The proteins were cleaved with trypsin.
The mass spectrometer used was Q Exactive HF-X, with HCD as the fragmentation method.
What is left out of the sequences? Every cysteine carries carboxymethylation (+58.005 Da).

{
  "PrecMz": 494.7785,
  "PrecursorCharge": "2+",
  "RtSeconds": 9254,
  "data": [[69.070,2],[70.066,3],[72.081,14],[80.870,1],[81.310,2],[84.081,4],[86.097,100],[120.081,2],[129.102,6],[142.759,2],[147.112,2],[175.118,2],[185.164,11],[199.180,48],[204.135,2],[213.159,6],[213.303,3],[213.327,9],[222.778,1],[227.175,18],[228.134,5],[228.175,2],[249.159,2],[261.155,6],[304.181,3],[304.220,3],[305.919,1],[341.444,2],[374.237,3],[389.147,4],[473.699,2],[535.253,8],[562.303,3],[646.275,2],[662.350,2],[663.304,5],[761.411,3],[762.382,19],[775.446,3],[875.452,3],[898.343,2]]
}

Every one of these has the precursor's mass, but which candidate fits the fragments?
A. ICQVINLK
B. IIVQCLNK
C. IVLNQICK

B, peptide IIVQCLNK.

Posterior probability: 99%
Peak assignments:
72.081 V immonium
84.081 K-NH3 immonium
86.097 L/I immonium
129.102 y1-H2O
147.112 y1
185.164 internal IV-CO
199.180 a2
213.159 internal IV
227.175 b2
228.134 internal VQ
261.155 y2
374.237 y3
389.147 internal VQC
535.253 y4
646.275 y5-NH3
663.304 y5
762.382 y6
875.452 y7